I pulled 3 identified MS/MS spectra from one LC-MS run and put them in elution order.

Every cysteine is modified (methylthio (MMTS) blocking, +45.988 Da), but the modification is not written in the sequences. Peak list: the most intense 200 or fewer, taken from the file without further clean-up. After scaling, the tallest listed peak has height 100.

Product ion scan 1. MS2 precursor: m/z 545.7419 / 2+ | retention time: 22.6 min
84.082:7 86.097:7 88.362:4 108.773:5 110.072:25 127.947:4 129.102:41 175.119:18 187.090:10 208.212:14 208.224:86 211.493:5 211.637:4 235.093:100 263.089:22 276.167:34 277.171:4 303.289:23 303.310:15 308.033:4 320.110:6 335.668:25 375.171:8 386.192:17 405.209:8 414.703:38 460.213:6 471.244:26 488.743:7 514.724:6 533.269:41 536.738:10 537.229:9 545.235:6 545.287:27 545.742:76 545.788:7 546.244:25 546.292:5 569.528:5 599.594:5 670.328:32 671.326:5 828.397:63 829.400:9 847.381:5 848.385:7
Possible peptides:
1) CLGTHQETR, probability 0.99
Error: -0.3 ppm
From protein: Zinc finger HIT domain-containing protein 1 (Znhit1, Q8R331)
Species: Mus musculus
Peak annotations: 175.119 y(1) | 276.167 y(2) | 405.209 y(3) | 533.269 y(4) | 670.328 y(5) | 335.668 y(5)++ | 386.192 y(6)++ | 828.397 y(7) | 414.703 y(7)++ | 471.244 y(8)++ | 263.089 b(2) | 320.110 b(3) | 235.093 a(2) | 536.738 precursor-H2O++ | 537.229 precursor-NH3++ | 545.742 precursor++ | 86.097 immonium L/I | 110.072 immonium H | 277.171 y(2) iso1 | 546.244 precursor++ iso1 | 671.326 y(5) iso1 | 829.400 y(7) iso1

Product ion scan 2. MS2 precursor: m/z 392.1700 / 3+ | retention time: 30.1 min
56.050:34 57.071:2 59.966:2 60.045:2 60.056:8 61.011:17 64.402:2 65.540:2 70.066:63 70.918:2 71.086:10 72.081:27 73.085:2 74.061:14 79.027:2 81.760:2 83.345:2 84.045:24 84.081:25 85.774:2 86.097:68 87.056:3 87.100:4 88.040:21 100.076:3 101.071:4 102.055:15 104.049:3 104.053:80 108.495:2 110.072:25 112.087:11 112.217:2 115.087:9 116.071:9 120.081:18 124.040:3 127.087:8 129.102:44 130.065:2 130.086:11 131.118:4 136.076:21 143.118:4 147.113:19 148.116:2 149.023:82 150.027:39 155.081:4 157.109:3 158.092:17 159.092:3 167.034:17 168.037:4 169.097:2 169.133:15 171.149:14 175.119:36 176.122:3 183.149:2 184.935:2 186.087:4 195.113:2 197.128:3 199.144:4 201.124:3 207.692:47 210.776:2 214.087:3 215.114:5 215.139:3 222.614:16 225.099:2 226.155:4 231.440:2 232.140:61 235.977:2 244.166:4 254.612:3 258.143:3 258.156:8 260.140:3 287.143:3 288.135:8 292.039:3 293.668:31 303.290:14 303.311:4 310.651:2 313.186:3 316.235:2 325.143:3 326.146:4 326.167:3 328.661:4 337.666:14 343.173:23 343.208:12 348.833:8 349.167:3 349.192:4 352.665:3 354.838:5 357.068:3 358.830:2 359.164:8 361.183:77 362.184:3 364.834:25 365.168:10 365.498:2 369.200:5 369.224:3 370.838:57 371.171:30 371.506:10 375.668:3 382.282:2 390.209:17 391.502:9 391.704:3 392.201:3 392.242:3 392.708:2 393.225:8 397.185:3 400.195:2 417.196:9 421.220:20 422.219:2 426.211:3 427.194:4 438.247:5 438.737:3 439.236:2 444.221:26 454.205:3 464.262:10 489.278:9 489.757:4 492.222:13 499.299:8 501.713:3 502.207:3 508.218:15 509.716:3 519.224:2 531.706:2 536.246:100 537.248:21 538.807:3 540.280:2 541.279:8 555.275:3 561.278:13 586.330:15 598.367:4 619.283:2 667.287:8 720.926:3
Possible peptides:
1) RTYDMM[Oxidation]EGR, probability 0.98
Error: -2.1 ppm
From protein: Nuclear receptor corepressor 2 (Ncor2, Q9WU42)
Species: Mus musculus
Peak annotations: 175.119 y(1) | 232.140 y(2) | 361.183 y(3) | 508.218 y(4) | 254.612 y(4)++ | 258.156 b(2) | 421.220 b(3) | 536.246 b(4) | 667.287 b(5) | 157.109 y(1)-H2O | 158.092 y(1)-NH3 | 215.114 y(2)-NH3 | 343.173 y(3)-H2O | 444.221 y(4)-CH4SO | 222.614 y(4)-CH4SO++ | 519.224 b(4)-NH3 | 325.143 b(5)-H2O++ | 370.838 precursor-CH4SO+++ | 74.061 immonium T | 84.045 immonium E-H2O | 88.040 immonium D | 102.055 immonium E | 104.053 immonium M | 112.087 immonium R-NH3 | 136.076 immonium Y | 176.122 y(1) iso1 | 362.184 y(3) iso1 | 371.171 precursor-CH4SO+++ iso1 | 371.506 precursor-CH4SO+++ iso2 | 422.219 b(3) iso1 | 537.248 b(4) iso1

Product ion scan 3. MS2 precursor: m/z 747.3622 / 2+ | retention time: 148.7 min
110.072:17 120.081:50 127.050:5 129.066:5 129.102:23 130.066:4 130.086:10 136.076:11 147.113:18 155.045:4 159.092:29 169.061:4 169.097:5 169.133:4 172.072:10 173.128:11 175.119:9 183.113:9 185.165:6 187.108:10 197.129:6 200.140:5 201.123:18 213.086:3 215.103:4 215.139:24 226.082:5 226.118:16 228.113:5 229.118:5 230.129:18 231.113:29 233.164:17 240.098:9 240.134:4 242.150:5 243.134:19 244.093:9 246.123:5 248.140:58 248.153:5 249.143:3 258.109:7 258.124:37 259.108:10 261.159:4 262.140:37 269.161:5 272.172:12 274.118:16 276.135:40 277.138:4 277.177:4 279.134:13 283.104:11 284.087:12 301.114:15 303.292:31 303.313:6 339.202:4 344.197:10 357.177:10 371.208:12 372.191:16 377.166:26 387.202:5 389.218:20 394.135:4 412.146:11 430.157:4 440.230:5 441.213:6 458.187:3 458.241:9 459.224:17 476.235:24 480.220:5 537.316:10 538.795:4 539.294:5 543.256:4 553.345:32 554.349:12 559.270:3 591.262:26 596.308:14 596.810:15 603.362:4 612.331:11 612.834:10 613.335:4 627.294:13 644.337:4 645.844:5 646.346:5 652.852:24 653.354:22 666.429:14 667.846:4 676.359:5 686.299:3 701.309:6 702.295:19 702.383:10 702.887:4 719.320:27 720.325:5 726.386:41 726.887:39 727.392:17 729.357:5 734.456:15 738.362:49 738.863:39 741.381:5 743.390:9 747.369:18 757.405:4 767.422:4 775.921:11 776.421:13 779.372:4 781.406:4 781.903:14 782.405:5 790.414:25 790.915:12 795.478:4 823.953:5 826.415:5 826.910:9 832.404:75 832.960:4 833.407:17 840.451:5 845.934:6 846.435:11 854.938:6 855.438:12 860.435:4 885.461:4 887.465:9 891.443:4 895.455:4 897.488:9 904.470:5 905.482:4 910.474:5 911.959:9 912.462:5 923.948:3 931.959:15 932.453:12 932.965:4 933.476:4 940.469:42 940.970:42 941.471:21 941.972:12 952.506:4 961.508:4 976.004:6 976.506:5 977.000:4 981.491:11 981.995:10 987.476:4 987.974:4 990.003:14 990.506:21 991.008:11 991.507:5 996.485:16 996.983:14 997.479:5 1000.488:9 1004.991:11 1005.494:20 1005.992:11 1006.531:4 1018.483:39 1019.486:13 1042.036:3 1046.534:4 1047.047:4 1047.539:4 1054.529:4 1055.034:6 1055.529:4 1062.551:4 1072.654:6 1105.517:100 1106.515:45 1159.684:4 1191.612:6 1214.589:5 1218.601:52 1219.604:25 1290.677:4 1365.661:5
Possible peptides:
1) QFISWLQDVDDK, probability 0.90
Error: -6.7 ppm
From protein: Ankyrin repeat domain-containing protein 11 (Ankrd11, E9Q4F7)
Species: Mus musculus
Peak annotations: 147.113 y(1) | 262.140 y(2) | 377.166 y(3) | 476.235 y(4) | 591.262 y(5) | 719.320 y(6) | 832.404 y(7) | 1105.517 y(9) | 1218.601 y(10) | 1365.661 y(11) | 276.135 b(2) | 389.218 b(3) | 129.102 y(1)-H2O | 130.086 y(1)-NH3 | 701.309 y(6)-H2O | 702.295 y(6)-NH3 | 258.124 b(2)-H2O | 259.108 b(2)-NH3 | 371.208 b(3)-H2O | 372.191 b(3)-NH3 | 458.241 b(4)-H2O | 459.224 b(4)-NH3 | 757.405 b(6)-H2O | 885.461 b(7)-H2O | 1000.488 b(8)-H2O | 1214.589 b(10)-H2O | 248.140 a(2) | 738.362 precursor-H2O++ | 747.369 precursor++ | 173.128 IS-CO internal | 183.113 IS-H2O internal | 187.108 DV-CO internal | 201.123 IS internal | 215.103 DV internal | 233.164 FI-CO internal | 242.150 LQ internal | 244.093 QD internal | 246.123 SW-CO internal | 261.159 FI internal | 274.118 SW internal | 357.177 LQD internal | 387.202 ISW internal | 458.187 QDVD internal | 543.256 WLQD internal | 120.081 immonium F | 159.092 immonium W | 249.143 a(2) iso1 | 277.138 b(2) iso1 | 720.325 y(6) iso1 | 738.863 precursor-H2O++ iso1 | 833.407 y(7) iso1 | 1106.515 y(9) iso1 | 1219.604 y(10) iso1

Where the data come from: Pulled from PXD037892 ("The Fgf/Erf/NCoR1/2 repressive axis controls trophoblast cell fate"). The sample was obtained from Mus musculus. Sample details: strain: TSGFP trophoblast stem cell line; material: trophoblast stem cells; genotype: Tbl1x-3xFlag overexpression; treatment: PD0325901; dose: 3 µM; extract: anti-FLAG co-immunoprecipitation of nuclear extract, on-bead digest; method: Q Exactive HF. The peptides come from proteins digested with trypsin. Which fragmentation method? HCD.